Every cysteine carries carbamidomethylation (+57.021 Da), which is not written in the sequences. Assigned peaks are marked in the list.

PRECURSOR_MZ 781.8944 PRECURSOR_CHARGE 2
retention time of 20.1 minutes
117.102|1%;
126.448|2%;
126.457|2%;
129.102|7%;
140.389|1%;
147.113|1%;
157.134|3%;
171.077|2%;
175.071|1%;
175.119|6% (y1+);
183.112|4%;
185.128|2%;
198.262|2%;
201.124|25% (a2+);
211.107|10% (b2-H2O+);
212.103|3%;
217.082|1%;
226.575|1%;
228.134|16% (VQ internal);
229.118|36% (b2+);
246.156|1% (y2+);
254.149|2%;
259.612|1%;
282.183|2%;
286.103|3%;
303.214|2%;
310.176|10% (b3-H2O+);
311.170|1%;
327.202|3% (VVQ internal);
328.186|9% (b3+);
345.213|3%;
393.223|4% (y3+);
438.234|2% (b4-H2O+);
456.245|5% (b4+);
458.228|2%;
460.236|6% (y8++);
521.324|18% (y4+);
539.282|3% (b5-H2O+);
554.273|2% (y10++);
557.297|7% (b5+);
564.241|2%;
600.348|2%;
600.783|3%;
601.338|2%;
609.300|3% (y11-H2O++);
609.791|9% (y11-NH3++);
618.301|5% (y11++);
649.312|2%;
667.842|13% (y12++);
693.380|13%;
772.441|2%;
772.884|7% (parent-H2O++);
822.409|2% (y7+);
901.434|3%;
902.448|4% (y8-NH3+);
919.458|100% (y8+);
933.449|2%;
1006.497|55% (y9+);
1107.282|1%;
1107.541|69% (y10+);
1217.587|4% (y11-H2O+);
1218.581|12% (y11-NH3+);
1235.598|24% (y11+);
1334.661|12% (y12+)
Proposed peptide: EVVQTSPEGDKFAR
Probability: 0.99
Other possibilities: none
Modified residues: none
Chemical formula: C67H107N19O24
Monoisotopic mass: 1561.7736 Da
Precursor mass error: +0.4 ppm
Matched intensity: 85%
Bonds covered: 10 of 13
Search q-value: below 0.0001
Taxon: Sordaria macrospora
Neutral mass: 1561.774 Da

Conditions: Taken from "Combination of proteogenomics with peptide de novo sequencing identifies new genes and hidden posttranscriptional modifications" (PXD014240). Species of origin: Sordaria macrospora. Recorded for this sample: strain: R19027 (wild type); genotype: wild type; genome: PRJNA391581; material: mycelium; time: 7 days; medium: BMM liquid medium; method: trypsin digestion, pH 8. Proteolysis was carried out with trypsin.